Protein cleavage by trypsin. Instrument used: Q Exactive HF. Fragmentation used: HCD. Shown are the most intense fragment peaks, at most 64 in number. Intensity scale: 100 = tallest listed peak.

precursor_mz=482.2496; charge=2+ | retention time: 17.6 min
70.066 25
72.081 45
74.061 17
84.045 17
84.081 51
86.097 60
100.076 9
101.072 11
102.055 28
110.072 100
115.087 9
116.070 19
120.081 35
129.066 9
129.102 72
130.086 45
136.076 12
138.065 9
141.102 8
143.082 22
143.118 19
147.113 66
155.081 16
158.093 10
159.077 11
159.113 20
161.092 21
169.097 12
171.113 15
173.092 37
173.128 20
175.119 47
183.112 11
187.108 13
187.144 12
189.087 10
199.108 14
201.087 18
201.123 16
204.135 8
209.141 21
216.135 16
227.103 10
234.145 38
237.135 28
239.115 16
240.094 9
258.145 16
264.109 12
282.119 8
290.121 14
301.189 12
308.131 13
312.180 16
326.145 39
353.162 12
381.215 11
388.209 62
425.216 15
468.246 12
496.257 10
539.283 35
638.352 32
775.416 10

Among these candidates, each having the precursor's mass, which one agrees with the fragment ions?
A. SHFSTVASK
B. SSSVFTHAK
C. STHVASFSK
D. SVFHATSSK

Answer: C

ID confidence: secure, 99%
Fragment ions:
147.113 y(1)
234.145 y(2)
381.215 y(3)
468.246 y(4)
539.283 y(5)
638.352 y(6)
775.416 y(7)
388.209 y(7)++
189.087 b(2)
326.145 b(3)
425.216 b(4)
496.257 b(5)
129.102 y(1)-H2O
130.086 y(1)-NH3
216.135 y(2)-H2O
161.092 a(2)
143.118 int VA-CO
159.077 int AS
171.113 int VA
209.141 int HV-CO
237.135 int HV
239.115 int TH
258.145 int VAS
72.081 imm. V
74.061 imm. T
84.081 imm. K-NH3
110.072 imm. H
120.081 imm. F